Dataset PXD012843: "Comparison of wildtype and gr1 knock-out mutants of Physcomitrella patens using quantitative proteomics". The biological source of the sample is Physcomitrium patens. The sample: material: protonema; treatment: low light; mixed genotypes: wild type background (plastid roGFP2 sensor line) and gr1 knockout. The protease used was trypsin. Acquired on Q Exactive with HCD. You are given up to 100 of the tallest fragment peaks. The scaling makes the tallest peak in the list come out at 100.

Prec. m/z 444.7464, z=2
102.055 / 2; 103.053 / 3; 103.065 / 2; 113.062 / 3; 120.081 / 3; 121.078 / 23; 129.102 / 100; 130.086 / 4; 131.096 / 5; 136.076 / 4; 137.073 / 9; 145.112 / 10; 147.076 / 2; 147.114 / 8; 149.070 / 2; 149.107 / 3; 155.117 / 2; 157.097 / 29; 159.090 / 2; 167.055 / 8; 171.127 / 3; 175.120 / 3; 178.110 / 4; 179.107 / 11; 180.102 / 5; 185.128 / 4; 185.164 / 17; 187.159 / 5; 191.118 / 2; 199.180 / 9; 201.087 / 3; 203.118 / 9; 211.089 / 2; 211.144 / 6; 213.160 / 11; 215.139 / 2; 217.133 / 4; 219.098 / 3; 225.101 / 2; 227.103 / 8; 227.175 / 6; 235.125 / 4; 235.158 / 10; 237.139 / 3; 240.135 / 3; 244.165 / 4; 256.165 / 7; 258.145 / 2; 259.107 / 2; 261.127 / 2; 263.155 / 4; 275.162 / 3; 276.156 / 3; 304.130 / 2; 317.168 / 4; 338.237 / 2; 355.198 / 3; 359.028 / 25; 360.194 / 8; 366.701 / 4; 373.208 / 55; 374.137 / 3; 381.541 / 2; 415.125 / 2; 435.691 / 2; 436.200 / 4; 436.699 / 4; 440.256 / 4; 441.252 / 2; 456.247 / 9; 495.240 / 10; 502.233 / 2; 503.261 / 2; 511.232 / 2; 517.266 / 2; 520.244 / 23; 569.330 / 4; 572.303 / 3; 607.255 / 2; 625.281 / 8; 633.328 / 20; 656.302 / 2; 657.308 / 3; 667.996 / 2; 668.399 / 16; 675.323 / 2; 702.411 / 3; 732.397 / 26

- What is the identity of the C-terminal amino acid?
  The residue is lysine (K).

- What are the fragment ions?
  147.114: y1, 276.156: y2, 373.208: y3, 520.244: y4, 633.328: y5, 317.168: y5^2+, 732.397: y6, 366.701: y6^2+, 157.097: b2, 256.165: b3, 130.086: y1-NH3, 258.145: y2-H2O, 355.198: y3-H2O, 456.247: y4-CH4SO, 502.233: y4-H2O, 569.330: y5-CH4SO, 668.399: y6-CH4SO, 129.102: a2, 185.164: internal VI-CO, 213.160: internal VI, 227.103: internal PE, 261.127: internal IM(+15.99), 360.194: internal VIM(+15.99), 374.137: internal M(+15.99)PE, 102.055: Imm-E

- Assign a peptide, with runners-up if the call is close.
  GVVIM(+15.99)PEK
Chance of being right: 99%

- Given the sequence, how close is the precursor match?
  That is an error of -0.4 ppm, since the calculated m/z is 444.7466.

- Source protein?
  Alpha/beta hydrolase fold-5 domain-containing protein (LOC112282501, A0A2K1KHY0), residues 80 to 87.

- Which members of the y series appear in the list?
  y1, y2, y3, y4, y5 and y6.

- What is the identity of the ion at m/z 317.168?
  m/z 317.168 is due to y5^2+, that is, the last 5 residues (IMPEK), charge 2+.